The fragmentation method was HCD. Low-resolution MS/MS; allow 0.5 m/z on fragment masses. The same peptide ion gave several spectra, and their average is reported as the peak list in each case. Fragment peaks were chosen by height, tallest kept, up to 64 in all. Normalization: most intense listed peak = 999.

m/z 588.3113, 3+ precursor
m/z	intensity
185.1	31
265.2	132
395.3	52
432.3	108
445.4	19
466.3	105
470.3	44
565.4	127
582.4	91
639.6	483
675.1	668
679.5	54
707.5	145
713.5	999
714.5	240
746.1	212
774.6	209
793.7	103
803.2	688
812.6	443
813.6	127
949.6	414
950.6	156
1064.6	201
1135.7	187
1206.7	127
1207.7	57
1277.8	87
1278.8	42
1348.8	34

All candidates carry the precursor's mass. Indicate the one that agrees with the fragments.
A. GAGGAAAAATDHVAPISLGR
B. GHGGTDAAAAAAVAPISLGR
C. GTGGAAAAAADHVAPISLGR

Answer: C
b and y ions with a match: 5 for A, 3 for B and 14 for C.

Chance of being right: 99%
Explained peaks: y7 713.5; y18++ 803.2; y14++ 675.1; y13++ 639.6; y8 812.6; y9 949.6; y7 iso1 714.5; y16++ 746.1; y17++ 774.6; y10 1064.6; y11 1135.7; y9 iso1 950.6; y12 1206.7; y8 iso1 813.6; y4 432.3; precursor-H2O+++ 582.4; y13 1277.8; y12 iso1 1207.7; y13 iso1 1278.8; y14 1348.8